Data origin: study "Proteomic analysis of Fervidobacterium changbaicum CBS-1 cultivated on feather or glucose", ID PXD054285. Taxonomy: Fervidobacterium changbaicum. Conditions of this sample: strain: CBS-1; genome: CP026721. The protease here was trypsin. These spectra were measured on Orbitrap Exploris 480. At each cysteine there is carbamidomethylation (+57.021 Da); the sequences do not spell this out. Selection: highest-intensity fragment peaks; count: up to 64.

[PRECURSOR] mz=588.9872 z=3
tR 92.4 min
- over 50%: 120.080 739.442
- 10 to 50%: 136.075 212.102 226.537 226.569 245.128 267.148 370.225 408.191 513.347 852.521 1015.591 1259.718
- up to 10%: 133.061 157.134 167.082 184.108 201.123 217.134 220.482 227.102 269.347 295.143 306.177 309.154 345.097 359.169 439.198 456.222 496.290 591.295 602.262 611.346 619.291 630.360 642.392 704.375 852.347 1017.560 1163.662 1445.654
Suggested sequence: FFPNPFYIPELRPK, probability 0.99
Mods: none
Precursor error: -0.1 ppm
Bonds covered: 7 of 13
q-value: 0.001
Source protein: RNase adapter RapZ (CBS1_04880, A0AAE5XBB5)
Protein's organism: Fervidobacterium changbaicum
Observed mass: 1763.940 Da
Residues the ladder does not order: P3-N4, P5-F6, L11-K14
Annotated peaks: immonium F = 120.080, y6 = 739.442, a2 = 267.148, internal PN = 212.102, internal PFY = 408.191, immonium Y = 136.075, y10 = 1259.718, y6^2 = 370.225, y4 = 513.347, y7 = 852.521, y8 = 1015.591, internal FP = 245.128, internal FP-CO = 217.134, y10^2 = 630.360, internal FPNP = 456.222, internal PN-CO = 184.108, y5 = 642.392, b2 = 295.143, internal PNP = 309.154, internal PE = 227.102, internal FPN = 359.169, internal PELR = 496.290